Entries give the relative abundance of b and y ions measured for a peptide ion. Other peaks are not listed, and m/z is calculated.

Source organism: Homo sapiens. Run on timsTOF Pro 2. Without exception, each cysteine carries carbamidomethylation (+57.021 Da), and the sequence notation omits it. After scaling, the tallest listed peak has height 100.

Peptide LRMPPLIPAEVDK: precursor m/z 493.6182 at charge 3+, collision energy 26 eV
-----
821.507 = 35.01 <b7>
771.425 = 13.12 <y7>
708.423 = 26.25 <b6>
658.341 = 100.00 <y6>
561.288 = 13.12 <y5>
559.823 = 28.12 <b10 2+>
490.251 = 21.88 <y4>
401.233 = 25.63 <b3>
354.715 = 16.87 <b6 2+>
329.674 = 37.50 <y6 2+>
298.173 = 33.74 <b5 2+>
-----

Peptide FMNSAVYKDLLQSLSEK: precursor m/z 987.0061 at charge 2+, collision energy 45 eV
-----
1323.715 = 70.75 <y11>
1160.652 = 100.00 <y10>
1032.557 = 35.38 <y9>
917.530 = 12.19 <y8>
691.362 = 12.19 <y6>
650.297 = 32.93 <b6>
563.304 = 75.59 <y5>
551.228 = 45.12 <b5>
480.191 = 30.49 <b4>
393.159 = 65.87 <b3>
363.187 = 60.99 <y3>
276.155 = 74.41 <y2>
-----

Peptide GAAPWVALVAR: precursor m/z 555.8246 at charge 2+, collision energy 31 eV
-----
982.583 = 48.19 <y9>
911.546 = 43.63 <y8>
814.493 = 40.92 <y7>
628.414 = 74.56 <y6>
529.346 = 100.00 <y5>
483.235 = 9.09 <b5>
458.309 = 43.63 <y4>
345.224 = 45.46 <y3>
246.156 = 9.09 <y2>
-----

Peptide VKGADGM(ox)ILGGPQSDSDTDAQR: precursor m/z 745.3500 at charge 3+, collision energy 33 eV
-----
1015.524 = 74.71 <b11>
939.910 = 100.00 <y18 2+>
882.397 = 69.87 <y17 2+>
556.792 = 45.78 <b12 2+>
374.215 = 80.71 <y3>
356.229 = 50.59 <b4>
285.192 = 62.65 <b3>
-----

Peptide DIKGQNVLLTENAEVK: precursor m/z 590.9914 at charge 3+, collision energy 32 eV
-----
1016.562 = 45.46 <y9>
903.478 = 9.09 <y8>
790.394 = 100.00 <y7>
771.928 = 61.82 <y14 2+>
755.405 = 10.91 <b7>
689.346 = 9.09 <y6>
656.336 = 10.00 <b6>
560.304 = 44.56 <y5>
542.293 = 20.00 <b5>
541.814 = 25.46 <b10 2+>
357.213 = 40.92 <b3>
-----

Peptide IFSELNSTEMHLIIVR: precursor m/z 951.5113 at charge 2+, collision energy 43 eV
-----
1628.835 = 23.91 <b14>
1515.751 = 11.96 <b13>
1425.788 = 11.96 <y12>
1402.667 = 11.96 <b12>
1312.704 = 35.86 <y11>
1289.583 = 56.54 <b11>
1198.661 = 100.00 <y10>
1111.629 = 72.80 <y9>
1021.484 = 10.87 <b9>
1010.582 = 60.89 <y8>
881.539 = 45.65 <y7>
791.393 = 55.42 <b7>
750.498 = 10.87 <y6>
704.361 = 11.96 <b6>
613.440 = 21.74 <y5>
590.318 = 26.10 <b5>
500.355 = 14.14 <y4>
477.234 = 61.96 <b4>
387.271 = 14.14 <y3>
348.192 = 58.69 <b3>
274.187 = 36.96 <y2>
-----

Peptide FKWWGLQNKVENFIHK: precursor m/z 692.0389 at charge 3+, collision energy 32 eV
-----
1256.675 = 16.03 <y10>
1014.573 = 7.64 <y8>
964.502 = 57.28 <b15 2+>
946.493 = 83.98 <b7>
899.973 = 100.00 <y14 2+>
895.972 = 36.65 <b14 2+>
839.430 = 30.54 <b13 2+>
818.435 = 7.64 <b6>
806.933 = 69.48 <y13 2+>
787.410 = 7.64 <y6>
765.896 = 9.16 <b12 2+>
713.894 = 18.32 <y12 2+>
705.351 = 23.67 <b5>
658.367 = 38.94 <y5>
644.353 = 54.98 <b10 2+>
473.750 = 51.12 <b7 2+>
462.250 = 24.43 <b3>
397.256 = 17.55 <y3>
284.172 = 19.08 <y2>
-----

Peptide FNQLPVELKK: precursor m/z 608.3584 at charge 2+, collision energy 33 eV
-----
826.540 = 51.12 <y7>
713.456 = 82.23 <y6>
616.403 = 79.98 <y5>
390.177 = 100.00 <b3>
262.119 = 77.78 <b2>
-----

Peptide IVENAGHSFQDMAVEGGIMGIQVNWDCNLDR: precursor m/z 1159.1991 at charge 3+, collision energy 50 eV
-----
1489.685 = 77.54 <y12>
1400.626 = 28.56 <b13>
1092.453 = 55.08 <y8>
993.956 = 73.49 <b19 2+>
871.894 = 44.90 <b17 2+>
792.331 = 73.49 <y6>
721.363 = 20.41 <b7>
716.836 = 100.00 <y11 2+>
-----

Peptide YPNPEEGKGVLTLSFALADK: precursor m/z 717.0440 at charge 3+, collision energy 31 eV
-----
1285.642 = 11.01 <b12>
1234.704 = 9.17 <y12>
1184.595 = 9.17 <b11>
1078.614 = 29.35 <y10>
1071.510 = 29.35 <b10>
972.442 = 29.35 <b9>
965.530 = 10.09 <y9>
945.004 = 44.04 <y18 2+>
944.496 = 44.04 <b18 2+>
887.983 = 60.55 <y17 2+>
864.483 = 20.18 <y8>
839.457 = 24.77 <y16 2+>
751.398 = 78.91 <y7>
710.414 = 9.17 <y14 2+>
699.867 = 9.17 <b13 2+>
664.366 = 32.10 <y6>
643.325 = 22.02 <b12 2+>
601.262 = 45.87 <b5>
592.801 = 49.54 <b11 2+>
589.345 = 22.02 <y11 2+>
536.259 = 47.71 <b10 2+>
517.298 = 58.69 <y5>
486.725 = 46.78 <b9 2+>
483.269 = 47.71 <y9 2+>
446.261 = 11.93 <y4>
375.166 = 46.78 <b3>
333.177 = 100.00 <y3>
261.123 = 53.22 <b2>
-----

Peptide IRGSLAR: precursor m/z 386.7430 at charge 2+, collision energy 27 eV
-----
598.367 = 18.57 <b6>
527.330 = 64.55 <b5>
503.294 = 100.00 <y5>
446.272 = 11.56 <y4>
414.246 = 25.98 <b4>
359.240 = 17.02 <y3>
270.192 = 4.54 <b2>
246.156 = 7.01 <y2>
-----

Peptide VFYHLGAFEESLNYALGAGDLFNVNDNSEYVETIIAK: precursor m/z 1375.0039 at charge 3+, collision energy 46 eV
-----
1594.796 = 30.76 <y14>
1530.246 = 66.16 <y28 2+>
1393.679 = 63.09 <b12>
1365.667 = 15.38 <y25 2+>
1314.642 = 15.38 <b24 2+>
1193.563 = 18.46 <b10>
1135.053 = 33.84 <y21 2+>
1134.552 = 44.60 <b21 2+>
1106.542 = 43.07 <y20 2+>
928.457 = 100.00 <y16 2+>
773.477 = 84.62 <y7>
674.408 = 90.77 <y6>
545.366 = 38.45 <y5>
331.234 = 32.30 <y3>
-----